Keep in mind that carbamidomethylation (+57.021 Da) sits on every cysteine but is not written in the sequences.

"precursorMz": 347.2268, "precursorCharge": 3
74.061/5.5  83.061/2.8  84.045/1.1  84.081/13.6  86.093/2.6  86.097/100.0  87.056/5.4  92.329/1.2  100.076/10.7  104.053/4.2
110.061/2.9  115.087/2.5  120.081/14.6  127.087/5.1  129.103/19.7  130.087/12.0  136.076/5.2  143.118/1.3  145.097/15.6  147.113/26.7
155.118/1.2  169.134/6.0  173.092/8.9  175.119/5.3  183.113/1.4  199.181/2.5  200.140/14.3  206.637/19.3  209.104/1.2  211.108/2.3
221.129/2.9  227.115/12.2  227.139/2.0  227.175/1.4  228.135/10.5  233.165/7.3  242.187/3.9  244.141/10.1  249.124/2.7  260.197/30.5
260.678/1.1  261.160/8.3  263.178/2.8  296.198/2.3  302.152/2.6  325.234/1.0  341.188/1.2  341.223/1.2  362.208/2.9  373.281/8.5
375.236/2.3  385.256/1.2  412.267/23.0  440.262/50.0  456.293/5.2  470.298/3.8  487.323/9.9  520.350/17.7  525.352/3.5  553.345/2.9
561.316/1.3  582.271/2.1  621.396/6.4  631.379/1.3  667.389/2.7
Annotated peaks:
m/z 74.061: y1^2
m/z 84.081: Imm-K-17
m/z 86.097: Imm-L/I
m/z 87.056: Imm-N
m/z 129.103: y1-18
m/z 130.087: y1-17
m/z 147.113: y1
m/z 199.181: IL-28 internal
m/z 200.140: IN-28 internal
m/z 227.115: b2-17
m/z 227.175: IL internal
m/z 228.135: IN internal
m/z 242.187: y2-18
m/z 244.141: b2
m/z 260.197: y2
m/z 341.223: precursor-18^3
m/z 373.281: y3
m/z 412.267: a4
m/z 440.262: b4
m/z 470.298: y4-17
m/z 487.323: y4
m/z 525.352: a5
m/z 553.345: b5
m/z 667.389: b6
Likeliest peptide: SRPVINILK (secure)
PTMs: none; Mass error: +3.5 ppm; Backbone bonds with an ion: 6 of 8; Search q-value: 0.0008; Observed mass: 1038.659 Da; Stretches of unproven order: S1-R2, P3-V4

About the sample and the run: Organism(s): Mus musculus. Experimental condition: strain: F9; tumor type: teratocarcinoma; extract: membrane-enriched fraction. Enzymatic digestion was performed using trypsin. The fragmentation method was HCD, and the measurements were made on Q Exactive.